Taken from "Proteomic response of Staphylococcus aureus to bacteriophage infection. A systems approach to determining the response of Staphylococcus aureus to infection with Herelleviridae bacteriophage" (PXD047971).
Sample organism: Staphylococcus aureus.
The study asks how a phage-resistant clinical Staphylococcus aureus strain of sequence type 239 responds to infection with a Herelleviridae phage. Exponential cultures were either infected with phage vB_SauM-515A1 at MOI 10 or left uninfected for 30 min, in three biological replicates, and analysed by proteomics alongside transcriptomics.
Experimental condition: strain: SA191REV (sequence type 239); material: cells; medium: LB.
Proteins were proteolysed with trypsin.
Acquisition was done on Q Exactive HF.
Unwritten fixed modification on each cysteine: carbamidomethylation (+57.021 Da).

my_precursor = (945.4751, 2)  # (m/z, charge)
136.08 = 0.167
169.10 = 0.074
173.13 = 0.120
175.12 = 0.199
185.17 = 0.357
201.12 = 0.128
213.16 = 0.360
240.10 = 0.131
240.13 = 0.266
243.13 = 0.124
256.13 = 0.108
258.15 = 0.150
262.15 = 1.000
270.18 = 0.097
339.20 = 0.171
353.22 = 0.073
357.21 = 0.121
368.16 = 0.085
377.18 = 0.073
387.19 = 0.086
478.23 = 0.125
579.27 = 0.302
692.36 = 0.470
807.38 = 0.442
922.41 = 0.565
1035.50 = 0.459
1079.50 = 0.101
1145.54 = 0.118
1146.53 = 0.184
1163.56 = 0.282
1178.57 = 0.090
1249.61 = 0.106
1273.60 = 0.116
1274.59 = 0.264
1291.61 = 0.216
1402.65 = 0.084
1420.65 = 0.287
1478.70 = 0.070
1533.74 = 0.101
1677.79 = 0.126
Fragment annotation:
| m/z | ion |
|---|---|
| 262.15 | y2 |
| 922.41 | y8 |
| 692.36 | y6 |
| 1035.50 | y9 |
| 807.38 | y7 |
| 213.16 | b2 |
| 185.17 | a2 |
| 579.27 | y5 |
| 1420.65 | y12 |
| 1163.56 | y10 |
| 240.13 | internal LGS-H2O |
| 1274.59 | y11-NH3 |
| 1291.61 | y11 |
| 175.12 | y1 |
| 1146.53 | y10-NH3 |
| 339.20 | b4-H2O |
| 258.15 | internal LGS |
| 201.12 | internal SL |
| 1677.79 | y15 |
| 478.23 | y4 |
| 243.13 | internal LE |
| 357.21 | b4 |
| 173.13 | internal SL-CO |
| 1145.54 | y10-H2O |
| 1273.60 | y11-H2O |
| 1533.74 | y13 |
| 270.18 | b3 |
| 387.19 | internal GSLE |
| 1402.65 | y12-H2O |
| 377.18 | y3 |
Peptide candidates:
  VLGSLEQQIDDITTDSR - high
Calculated monoisotopic mass: 1888.9378 Da; Mass error: -1.1 ppm; Bonds covered: 15 of 16; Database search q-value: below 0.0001; Protein match: UDP-N-acetylmuramoyl-L-alanyl-D-glutamate--L-lysine ligase (murE, P65479); Location: 15-31